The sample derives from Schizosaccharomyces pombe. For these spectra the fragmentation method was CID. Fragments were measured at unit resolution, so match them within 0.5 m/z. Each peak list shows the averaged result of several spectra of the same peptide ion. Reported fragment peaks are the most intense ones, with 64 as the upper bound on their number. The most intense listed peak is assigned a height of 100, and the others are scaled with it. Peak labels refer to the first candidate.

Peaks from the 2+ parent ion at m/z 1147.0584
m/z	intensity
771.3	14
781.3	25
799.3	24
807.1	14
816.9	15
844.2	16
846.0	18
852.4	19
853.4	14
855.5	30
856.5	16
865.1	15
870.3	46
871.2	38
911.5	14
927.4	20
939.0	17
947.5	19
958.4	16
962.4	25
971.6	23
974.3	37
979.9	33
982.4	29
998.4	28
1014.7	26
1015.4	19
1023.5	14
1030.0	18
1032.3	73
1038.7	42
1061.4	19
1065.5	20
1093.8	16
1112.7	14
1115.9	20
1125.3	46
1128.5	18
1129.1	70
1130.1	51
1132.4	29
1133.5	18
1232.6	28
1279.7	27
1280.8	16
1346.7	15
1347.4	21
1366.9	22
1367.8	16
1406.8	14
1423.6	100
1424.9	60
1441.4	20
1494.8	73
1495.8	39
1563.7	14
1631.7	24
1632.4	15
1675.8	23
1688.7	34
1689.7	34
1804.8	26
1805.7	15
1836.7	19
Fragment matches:
m/z 771.3: a_7
m/z 781.3: b_7-H2O
m/z 799.3: b_7
m/z 852.4: b_8-H2O
m/z 870.3: b_8
m/z 927.4: b_9
m/z 947.5: y_9
m/z 982.4: y_19++
m/z 1014.7: b_10
m/z 1032.3: y_20++
m/z 1038.7: b_20++
m/z 1061.4: y_10
m/z 1132.4: y_11
m/z 1133.5: y_11 M+1
m/z 1232.6: b_12
m/z 1279.7: y_12
m/z 1280.8: y_12 M+1
m/z 1346.7: b_13
m/z 1366.9: y_13
m/z 1367.8: y_13 M+1
m/z 1423.6: y_14
m/z 1494.8: y_15
m/z 1495.8: y_15 M+1
m/z 1631.7: y_16
m/z 1675.8: b_16
m/z 1688.7: y_17
m/z 1689.7: y_17 M+1
m/z 1804.8: b_17
m/z 1805.7: b_17 M+1
Best candidate: TEVQFGHAGSFANSELETAVAK
Confidence: 99%
Modifications: none | Monoisotopic mass: 2292.1022 Da | Backbone bonds with an ion: 14 of 21 | Species: Schizosaccharomyces pombe | Stretches of unproven order: T1-E2, Q4-F5, S14-L16, T18-V20, A21-K22